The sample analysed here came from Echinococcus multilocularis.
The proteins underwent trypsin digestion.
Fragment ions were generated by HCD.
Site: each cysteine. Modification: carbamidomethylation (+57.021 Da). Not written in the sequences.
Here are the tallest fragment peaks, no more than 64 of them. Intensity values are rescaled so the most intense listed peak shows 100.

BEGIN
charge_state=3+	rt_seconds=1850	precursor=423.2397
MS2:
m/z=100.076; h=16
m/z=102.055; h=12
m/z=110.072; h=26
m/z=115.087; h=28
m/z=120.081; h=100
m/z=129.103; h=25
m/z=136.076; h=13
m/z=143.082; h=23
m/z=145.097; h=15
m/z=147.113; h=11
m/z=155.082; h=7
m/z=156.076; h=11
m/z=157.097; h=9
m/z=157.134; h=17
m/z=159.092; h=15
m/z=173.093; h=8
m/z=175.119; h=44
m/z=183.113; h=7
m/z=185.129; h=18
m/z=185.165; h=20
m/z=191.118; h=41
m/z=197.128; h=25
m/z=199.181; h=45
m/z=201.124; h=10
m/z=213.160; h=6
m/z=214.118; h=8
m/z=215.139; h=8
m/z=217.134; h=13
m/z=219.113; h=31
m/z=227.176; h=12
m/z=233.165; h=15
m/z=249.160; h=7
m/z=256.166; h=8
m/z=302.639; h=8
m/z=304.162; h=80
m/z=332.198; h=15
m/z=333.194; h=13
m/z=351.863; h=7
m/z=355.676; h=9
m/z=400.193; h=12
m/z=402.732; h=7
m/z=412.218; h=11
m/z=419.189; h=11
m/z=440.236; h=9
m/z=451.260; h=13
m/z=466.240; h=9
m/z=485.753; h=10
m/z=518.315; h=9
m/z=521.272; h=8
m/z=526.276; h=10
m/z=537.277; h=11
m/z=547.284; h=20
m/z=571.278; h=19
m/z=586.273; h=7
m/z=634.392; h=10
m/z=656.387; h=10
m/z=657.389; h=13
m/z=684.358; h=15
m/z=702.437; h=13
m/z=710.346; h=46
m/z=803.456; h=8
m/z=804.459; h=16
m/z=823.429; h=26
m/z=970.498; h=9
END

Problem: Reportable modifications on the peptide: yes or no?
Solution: No, nothing to report.

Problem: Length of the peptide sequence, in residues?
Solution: 10 residues.

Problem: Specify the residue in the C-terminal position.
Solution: Arginine, R.

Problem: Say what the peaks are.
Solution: Imm-E (102.055), Imm-F (120.081), Imm-Y (136.076), y1 (175.119), a2 (199.181), b2 (227.176), y2 (304.162), LAF internal (332.198), y5^2 (355.676), y6^2 (412.218), y3 (419.189), y7^2 (485.753), y8^2 (521.272), y4 (547.284), y5 (710.346), y6 (823.429), y7 (970.498)

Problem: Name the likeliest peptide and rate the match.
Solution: LLAFLYKDER [99%]

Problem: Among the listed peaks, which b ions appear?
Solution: b2.

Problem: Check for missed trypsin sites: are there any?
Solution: Number missed: 1, directly after K7.

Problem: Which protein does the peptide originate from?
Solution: COP9 signalosome complex subunit 4 (EmuJ_000688950, A0A068Y3M9), residues 249 to 258.

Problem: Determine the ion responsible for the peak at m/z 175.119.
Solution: Assignment for m/z 175.119: y1, i.e. the last residue (R), charge 1+.